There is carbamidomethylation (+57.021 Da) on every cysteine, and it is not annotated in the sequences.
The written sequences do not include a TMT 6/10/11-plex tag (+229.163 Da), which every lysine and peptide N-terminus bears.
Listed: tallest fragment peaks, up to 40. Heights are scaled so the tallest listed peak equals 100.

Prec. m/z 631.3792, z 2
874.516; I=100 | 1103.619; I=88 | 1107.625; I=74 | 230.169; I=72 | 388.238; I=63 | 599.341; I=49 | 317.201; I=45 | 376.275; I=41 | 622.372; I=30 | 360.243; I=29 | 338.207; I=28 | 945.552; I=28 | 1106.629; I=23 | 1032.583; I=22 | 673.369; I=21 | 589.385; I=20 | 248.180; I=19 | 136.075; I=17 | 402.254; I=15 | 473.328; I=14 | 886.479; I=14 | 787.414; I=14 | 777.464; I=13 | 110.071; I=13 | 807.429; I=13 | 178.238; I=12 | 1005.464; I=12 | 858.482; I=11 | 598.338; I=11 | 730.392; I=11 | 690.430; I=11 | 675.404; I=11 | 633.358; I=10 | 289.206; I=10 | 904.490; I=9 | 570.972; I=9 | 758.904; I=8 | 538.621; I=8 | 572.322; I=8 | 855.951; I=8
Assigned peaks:
tag ion 230.169
a1 289.206
b1 317.201
a2 360.243
y1 376.275
b2 388.238
b4 572.322
y4 589.385
prec-H2O++ 622.372
b5 673.369
y5 690.430
b6 730.392
y6 777.464
b7 787.414
a8 858.482
y7 874.516
b8 886.479
y8 945.552
Potential peptides:
1) SAPSTGGVK: 99%
PTMs: only the fixed ones
Calculated mass: 1260.7443 Da
Error: -0.4 ppm
Bonds covered: 8 of 8
Observed mass: 1260.744 Da

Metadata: Organism of origin: Felis catus. Conditions of this sample: material: kidney cortex. Cleaved with trypsin. Spectrometer: Orbitrap Fusion Lumos.